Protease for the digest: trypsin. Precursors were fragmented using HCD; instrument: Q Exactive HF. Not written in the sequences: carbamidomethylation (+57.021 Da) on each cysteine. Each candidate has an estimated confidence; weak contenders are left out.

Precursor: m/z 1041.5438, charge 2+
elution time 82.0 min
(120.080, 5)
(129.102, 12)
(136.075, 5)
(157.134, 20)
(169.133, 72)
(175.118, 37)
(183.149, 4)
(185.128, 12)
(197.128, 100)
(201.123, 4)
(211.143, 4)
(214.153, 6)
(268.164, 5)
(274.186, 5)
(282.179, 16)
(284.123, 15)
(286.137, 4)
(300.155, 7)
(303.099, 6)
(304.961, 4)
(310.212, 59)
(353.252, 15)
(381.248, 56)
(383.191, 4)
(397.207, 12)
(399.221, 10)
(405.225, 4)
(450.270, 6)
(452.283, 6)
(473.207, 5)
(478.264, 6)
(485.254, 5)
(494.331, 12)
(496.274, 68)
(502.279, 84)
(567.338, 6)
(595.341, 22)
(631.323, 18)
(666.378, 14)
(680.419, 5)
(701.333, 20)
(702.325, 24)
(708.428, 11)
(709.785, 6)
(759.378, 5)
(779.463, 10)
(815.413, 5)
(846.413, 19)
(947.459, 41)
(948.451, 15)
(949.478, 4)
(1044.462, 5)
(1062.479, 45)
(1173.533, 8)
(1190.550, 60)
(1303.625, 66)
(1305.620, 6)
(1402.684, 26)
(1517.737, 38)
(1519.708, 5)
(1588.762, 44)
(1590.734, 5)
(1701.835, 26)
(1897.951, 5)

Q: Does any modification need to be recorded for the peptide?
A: No, there is none to report.

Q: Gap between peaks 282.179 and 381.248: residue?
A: The observed gap, 99.069, agrees with the residue mass of valine (V), 99.068.

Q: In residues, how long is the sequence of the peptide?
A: Its length is 19 residues.

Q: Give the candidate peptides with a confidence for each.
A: AIPVLADVLQDTSQEPMVR - 99%

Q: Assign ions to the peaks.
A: 157.13 = a2 | 169.13 = int. PV-CO | 175.12 = y1 | 183.15 = int. IP-CO | 185.13 = b2 | 197.13 = int. PV | 211.14 = int. IP | 274.19 = y2 | 282.18 = b3 | 286.14 = int. ADV | 300.16 = int. LAD | 310.21 = int. IPV | 353.25 = a4 | 381.25 = b4 | 399.22 = int. VLAD | 405.23 = y3 | 485.25 = y4-NH3 | 494.33 = b5 | 496.27 = int. PVLAD | 502.28 = y4 | 595.34 = int. PVLADV | 631.32 = y5 | 759.38 = y6 | 779.46 = b8 | 846.41 = y7 | 947.46 = y8 | 949.48 = y17++ | 1044.46 = y9-H2O | 1062.48 = y9 | 1173.53 = y10-NH3 | 1190.55 = y10 | 1303.63 = y11 | 1402.68 = y12 | 1517.74 = y13 | 1588.76 = y14 | 1701.84 = y15 | 1897.95 = y17

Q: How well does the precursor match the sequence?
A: Against the calculated m/z of 1041.5486, the error is -4.6 ppm.

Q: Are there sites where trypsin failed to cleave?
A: None present.